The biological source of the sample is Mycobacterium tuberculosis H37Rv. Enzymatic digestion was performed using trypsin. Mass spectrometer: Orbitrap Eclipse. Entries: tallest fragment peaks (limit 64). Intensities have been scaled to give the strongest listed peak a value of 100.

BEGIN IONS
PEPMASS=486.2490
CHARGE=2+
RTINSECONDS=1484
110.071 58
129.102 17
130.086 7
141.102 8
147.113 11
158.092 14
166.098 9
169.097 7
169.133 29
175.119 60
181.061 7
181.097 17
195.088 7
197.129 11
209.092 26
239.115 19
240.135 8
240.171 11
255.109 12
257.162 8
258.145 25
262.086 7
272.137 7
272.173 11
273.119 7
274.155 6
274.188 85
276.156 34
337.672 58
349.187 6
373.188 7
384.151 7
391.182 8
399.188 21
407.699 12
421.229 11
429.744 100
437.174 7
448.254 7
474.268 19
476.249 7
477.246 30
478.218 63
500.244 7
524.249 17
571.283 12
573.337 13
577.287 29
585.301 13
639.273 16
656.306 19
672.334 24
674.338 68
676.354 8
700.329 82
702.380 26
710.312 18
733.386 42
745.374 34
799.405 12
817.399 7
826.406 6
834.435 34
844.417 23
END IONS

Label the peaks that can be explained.
175.119,y1 +R
476.249,y4 +VSD
676.354,y6 +SL
733.386,y7 +G
834.435,y8 +T
239.115,b2 +HT
399.188,b8^2
158.092,y1-17
272.137,y2-18
273.119,y2-17
817.399,y8-17
477.246,p-18^2
240.135,int. GSL-18
258.145,int. GSL
110.071,immonium H

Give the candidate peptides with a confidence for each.
#1 HTGSLVSDR, probability 99%
Probable second peptide in the scan: EPAPVSDEK, charge 2, m/z 486.24; its peaks: y1 147.113, y2 276.156, y3 391.182, y4 478.218, y5 577.287, y6 674.338, y7 745.374